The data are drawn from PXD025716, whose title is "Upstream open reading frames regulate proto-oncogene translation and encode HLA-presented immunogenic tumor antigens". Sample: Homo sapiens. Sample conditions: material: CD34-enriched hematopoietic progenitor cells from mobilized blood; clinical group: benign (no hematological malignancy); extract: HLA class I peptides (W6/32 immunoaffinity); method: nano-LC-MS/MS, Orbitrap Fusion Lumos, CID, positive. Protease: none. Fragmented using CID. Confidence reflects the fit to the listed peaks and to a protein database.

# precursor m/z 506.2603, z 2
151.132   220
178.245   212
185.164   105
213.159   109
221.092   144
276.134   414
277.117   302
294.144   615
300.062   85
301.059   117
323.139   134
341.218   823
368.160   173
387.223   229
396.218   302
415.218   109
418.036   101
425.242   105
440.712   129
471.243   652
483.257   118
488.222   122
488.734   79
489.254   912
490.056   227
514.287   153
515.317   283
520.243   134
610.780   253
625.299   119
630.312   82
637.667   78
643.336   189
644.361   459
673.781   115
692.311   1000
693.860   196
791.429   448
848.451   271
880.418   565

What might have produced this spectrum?
* YGFEKPSAI	confident

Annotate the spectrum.
b8 880.418
y6 644.361
y7 791.429
y7²⁺ 396.218
y5 515.317
y8 848.451
y4 387.223
b3 368.160
b2 221.092
b8²⁺ 440.712
b5 625.299

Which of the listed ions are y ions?
y4, y5, y6, y7 and y8.

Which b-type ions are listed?
b2, b3, b5 and b8.

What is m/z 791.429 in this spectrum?
The peak at m/z 791.429 comes from y7, that is, the last 7 residues (FEKPSAI), charge 1+.

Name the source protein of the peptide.
Eukaryotic initiation factor 4A-I (EIF4A1, P60842), residues 50 to 58; number of other genes with the same peptide: 2.